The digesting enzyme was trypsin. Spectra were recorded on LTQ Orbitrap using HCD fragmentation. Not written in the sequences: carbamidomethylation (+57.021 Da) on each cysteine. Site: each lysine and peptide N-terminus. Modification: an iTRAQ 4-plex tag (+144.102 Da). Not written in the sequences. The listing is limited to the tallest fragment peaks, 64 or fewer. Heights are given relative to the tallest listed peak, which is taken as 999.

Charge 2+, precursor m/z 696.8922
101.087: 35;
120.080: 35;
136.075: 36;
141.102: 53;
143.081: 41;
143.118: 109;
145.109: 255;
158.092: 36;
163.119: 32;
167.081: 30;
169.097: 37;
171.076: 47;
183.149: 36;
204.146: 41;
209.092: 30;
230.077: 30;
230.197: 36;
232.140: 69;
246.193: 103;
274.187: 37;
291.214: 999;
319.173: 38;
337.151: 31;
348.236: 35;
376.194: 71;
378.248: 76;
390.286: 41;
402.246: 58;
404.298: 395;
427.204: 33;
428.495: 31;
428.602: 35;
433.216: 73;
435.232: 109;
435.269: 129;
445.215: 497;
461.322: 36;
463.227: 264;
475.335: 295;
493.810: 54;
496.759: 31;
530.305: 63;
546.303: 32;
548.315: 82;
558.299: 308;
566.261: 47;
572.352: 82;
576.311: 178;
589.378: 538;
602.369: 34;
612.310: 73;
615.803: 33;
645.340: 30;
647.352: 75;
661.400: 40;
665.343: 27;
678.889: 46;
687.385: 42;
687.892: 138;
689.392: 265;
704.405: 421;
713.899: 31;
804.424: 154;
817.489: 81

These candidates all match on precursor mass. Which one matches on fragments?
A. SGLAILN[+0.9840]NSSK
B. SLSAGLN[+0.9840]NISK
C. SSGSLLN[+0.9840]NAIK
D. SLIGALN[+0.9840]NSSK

Candidate C. b and y ions that find a matching peak: 4 for A, 3 for B, 13 for C and 3 for D.

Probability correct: 90%
Peak assignments:
ion	m/z
y(1)	291.214
y(4)	589.378
b(4)-H2O	445.215
y(5)	704.405
y(2)	404.298
b(5)-H2O	558.299
y(3)	475.335
b(6)	689.392
b(4)	463.227
tag ion	145.109
b(5)	576.311
b(7)	804.424
precursor-H2O++	687.892
a(4)	435.232
a(5)	548.315
y(4)-NH3	572.352
y(6)	817.489
b(3)	376.194
b(1)	232.140
a(1)	204.146
a(6)	661.400
b(2)	319.173
y(1)-NH3	274.187
N[+0.9840]N internal	230.077